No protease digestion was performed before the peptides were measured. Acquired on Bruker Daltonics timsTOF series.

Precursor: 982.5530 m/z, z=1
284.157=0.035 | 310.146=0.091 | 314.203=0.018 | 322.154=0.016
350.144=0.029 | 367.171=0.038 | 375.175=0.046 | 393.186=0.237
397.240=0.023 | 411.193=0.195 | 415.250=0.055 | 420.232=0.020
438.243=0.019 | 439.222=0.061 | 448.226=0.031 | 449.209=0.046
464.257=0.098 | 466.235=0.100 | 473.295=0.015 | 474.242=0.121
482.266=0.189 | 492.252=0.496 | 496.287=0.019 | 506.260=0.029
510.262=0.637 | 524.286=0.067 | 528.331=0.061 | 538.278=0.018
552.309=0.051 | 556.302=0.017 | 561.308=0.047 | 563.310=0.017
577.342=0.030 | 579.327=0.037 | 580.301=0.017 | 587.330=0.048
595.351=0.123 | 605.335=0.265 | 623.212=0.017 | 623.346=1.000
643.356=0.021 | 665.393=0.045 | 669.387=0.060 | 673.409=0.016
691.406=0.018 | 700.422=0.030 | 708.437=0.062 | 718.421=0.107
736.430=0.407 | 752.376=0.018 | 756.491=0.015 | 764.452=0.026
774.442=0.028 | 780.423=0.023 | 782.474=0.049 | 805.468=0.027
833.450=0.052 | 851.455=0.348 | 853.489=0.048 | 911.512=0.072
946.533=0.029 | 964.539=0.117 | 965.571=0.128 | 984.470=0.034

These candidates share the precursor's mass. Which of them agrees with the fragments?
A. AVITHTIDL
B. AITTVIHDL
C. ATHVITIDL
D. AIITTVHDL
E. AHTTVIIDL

AHTTVIIDL (E). For the b and y ions, the match counts are 4 for A, 3 for B, 6 for C, 3 for D and 9 for E.

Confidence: secure
Fragment ions: 310.146 [b3], 314.203 [int(TVI)], 393.186 [b4-18], 411.193 [b4], 415.250 [int(TTVI)], 439.222 [int(HTTV)], 473.295 [y4], 482.266 [a5], 492.252 [b5-18], 510.262 [b5], 595.351 [a6], 605.335 [b6-18], 623.346 [b6], 673.409 [y6], 708.437 [a7], 718.421 [b7-18], 736.430 [b7], 833.450 [b8-18], 851.455 [b8], 911.512 [y8], 964.539 [parent-18]